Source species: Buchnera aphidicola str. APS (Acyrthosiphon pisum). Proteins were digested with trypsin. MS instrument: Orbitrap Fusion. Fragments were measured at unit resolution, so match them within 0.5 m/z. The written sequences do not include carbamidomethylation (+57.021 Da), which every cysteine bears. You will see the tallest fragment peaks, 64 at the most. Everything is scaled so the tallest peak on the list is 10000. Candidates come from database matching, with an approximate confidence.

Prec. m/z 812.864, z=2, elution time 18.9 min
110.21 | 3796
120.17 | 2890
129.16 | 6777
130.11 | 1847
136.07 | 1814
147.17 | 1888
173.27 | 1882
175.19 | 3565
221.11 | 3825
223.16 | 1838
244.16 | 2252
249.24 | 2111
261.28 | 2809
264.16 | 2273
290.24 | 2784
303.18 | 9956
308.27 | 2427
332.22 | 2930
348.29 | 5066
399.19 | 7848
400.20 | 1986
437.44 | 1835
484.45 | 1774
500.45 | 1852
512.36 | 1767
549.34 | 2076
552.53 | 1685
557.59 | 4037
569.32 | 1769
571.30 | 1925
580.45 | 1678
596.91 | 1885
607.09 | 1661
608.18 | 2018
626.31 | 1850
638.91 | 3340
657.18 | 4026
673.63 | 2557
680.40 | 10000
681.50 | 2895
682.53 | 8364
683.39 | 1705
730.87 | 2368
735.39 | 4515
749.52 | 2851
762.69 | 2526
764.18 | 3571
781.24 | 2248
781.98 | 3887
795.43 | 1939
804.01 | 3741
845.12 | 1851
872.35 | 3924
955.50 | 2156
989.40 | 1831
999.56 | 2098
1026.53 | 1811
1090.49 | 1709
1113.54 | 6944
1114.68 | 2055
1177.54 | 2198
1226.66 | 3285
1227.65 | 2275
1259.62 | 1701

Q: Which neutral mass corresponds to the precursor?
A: (m/z − 1.00728) × 2 = 1623.713 Da.

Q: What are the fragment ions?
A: 682.53 y12^2, 399.19 b3, 1113.54 y10, 129.16 y1-H2O, 348.29 y3, 557.59 y10^2, 110.21 imm H, 804.01 precursor-H2O^2, 1226.66 y11, 120.17 imm F, 261.28 y2, 762.69 y13^2, 1227.65 y11 isotope, 244.16 b2-H2O or y2-NH3, 1114.68 y10 isotope, 400.20 b3 isotope, 147.17 y1, 569.32 b5, 512.36 b4, 683.39 b6, 1259.62 b11-H2O

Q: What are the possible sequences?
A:
#1 TCHLGNSSCFISNK 0.99